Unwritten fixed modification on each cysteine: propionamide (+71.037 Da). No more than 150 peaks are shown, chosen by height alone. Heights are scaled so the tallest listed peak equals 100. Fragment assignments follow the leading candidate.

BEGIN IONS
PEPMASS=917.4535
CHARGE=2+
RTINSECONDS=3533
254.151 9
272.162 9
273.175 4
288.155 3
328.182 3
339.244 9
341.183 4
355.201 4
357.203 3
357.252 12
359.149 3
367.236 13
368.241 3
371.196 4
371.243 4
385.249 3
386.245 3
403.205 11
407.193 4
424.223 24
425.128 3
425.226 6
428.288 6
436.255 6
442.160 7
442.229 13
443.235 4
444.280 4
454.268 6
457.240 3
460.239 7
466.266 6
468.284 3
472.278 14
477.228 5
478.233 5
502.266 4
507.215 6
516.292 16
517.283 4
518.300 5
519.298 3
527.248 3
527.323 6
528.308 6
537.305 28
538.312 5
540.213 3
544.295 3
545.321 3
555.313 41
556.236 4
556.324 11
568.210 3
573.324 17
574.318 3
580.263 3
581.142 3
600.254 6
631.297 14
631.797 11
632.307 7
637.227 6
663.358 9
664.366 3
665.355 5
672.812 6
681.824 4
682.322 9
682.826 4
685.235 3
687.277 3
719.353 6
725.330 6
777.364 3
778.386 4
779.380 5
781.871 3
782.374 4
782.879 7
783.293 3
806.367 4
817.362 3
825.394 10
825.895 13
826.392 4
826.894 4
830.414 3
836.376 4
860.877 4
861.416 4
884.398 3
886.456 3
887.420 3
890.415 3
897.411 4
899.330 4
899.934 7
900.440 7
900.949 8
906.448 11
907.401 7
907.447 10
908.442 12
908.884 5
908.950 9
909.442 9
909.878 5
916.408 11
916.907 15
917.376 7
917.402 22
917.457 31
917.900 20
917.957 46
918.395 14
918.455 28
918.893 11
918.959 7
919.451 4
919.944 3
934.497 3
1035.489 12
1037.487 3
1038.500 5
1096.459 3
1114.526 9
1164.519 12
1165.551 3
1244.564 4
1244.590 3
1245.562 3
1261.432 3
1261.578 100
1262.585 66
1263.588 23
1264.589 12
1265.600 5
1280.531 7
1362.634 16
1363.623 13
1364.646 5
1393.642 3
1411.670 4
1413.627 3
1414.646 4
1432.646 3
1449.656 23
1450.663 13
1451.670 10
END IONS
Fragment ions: {"403.205": "y3 +NNR", "516.292": "y4 +I", "663.358": "y5 +F", "778.386": "y6 +D", "906.448": "y7 +Q", "1035.489": "y8 +E", "1164.519": "y9 +E", "1261.578": "y10 +P", "631.297": "y10^2", "1362.634": "y11 +T", "681.824": "y11^2", "1449.656": "y12 +S", "725.330": "y12^2", "781.871": "y13^2 +I", "825.394": "y14^2 +S", "272.162": "b3 +LAS", "385.249": "b4 +I", "472.278": "b5 +S", "573.324": "b6 +T", "1244.564": "y10-NH3", "672.812": "y11-H2O^2", "1432.646": "y12-NH3", "254.151": "b3-H2O", "367.236": "b4-H2O", "454.268": "b5-H2O", "555.313": "b6-H2O", "1038.500": "b10-H2O", "357.252": "a4", "444.280": "a5", "908.442": "precursor-H2O^2", "917.457": "precursor^2", "288.155": "internal-SIS", "368.241": "b4-H2O 13C", "631.797": "y10^2 13C", "664.366": "y5 13C", "782.374": "y13^2 13C", "782.879": "y13^2 13C2", "825.895": "y14^2 13C", "826.392": "y14^2 13C2", "826.894": "y14^2 13C3", "907.447": "y7 13C", "908.950": "precursor-H2O^2 13C", "917.957": "precursor^2 13C", "918.455": "precursor^2 13C2", "918.959": "precursor^2 13C3", "1245.562": "y10-NH3 13C", "1262.585": "y10 13C", "1263.588": "y10 13C2", "1264.589": "y10 13C3", "1450.663": "y12 13C", "1451.670": "y12 13C2"}
Top hit: LASISTPEEQDFINNR - 99%
Molecular formula: C78H124N22O29; Backbone bonds with an ion: 12 of 15; Protein's organism: Homo sapiens; Precursor neutral mass: 1832.892 Da; Cleavage: one end was not made by the enzyme; Residues whose order the peaks leave open: L1-A2, N14-R16

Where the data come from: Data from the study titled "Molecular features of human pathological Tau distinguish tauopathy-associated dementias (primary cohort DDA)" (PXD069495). The sample was prepared from Homo sapiens. The sample was digested using trypsin. Instrument of acquisition: timsTOF Pro.